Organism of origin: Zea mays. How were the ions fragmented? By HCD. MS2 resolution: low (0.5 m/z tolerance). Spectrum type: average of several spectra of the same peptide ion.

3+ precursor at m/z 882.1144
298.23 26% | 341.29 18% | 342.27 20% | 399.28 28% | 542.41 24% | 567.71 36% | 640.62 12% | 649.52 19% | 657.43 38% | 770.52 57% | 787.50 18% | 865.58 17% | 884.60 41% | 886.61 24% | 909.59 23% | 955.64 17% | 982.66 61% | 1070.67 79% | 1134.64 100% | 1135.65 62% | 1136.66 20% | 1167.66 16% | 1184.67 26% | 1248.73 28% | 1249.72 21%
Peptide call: SFGHIDILVSNAAANPSVDSILEM[Oxidation]K (0.90)
Theoretical neutral mass: 2643.3214 Da; Matched intensity: 49%
Annotated peaks: 542.41: b5+; 649.52: y5+; 657.43: b6+; 770.52: b7+; 865.58: b8-H2O+; 982.66: b9+; 1134.64: y10+; 1135.65: y10+ M+1; 1248.73: y11+